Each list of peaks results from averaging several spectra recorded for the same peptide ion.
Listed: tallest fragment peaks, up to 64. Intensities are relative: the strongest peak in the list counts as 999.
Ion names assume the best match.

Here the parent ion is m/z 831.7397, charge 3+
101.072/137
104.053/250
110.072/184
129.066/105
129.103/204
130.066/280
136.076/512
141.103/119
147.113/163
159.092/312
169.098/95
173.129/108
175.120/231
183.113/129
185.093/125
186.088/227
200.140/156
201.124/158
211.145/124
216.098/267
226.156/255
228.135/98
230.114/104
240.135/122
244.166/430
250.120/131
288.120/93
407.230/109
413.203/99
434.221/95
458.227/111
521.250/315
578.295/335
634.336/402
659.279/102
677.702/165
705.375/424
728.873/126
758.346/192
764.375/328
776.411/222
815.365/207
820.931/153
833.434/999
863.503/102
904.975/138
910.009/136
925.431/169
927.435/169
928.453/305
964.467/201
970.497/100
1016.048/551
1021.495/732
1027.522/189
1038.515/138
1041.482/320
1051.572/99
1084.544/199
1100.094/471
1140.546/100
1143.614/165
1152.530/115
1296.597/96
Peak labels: [(175.120, "y1"), (434.221, "y3"), (521.250, "y4"), (634.336, "y5"), (705.375, "y6"), (776.411, "y7"), (833.434, "y8"), (964.467, "y9"), (1021.495, "y10"), (1152.530, "y11"), (1296.597, "y13"), (659.279, "b6"), (758.346, "b7"), (815.365, "b8"), (928.453, "b9"), (1027.522, "b10"), (1084.544, "b11"), (228.135, "GLG internal"), (104.053, "imm. M"), (110.072, "imm. H")]
Proposed peptide: TGSEFHVGIVGLGSMGMGAALSC[+57.0215]VR
ID confidence: 0.99
Intensity explained: 40%

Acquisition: Organism: Escherichia coli. The method of fragmentation was HCD.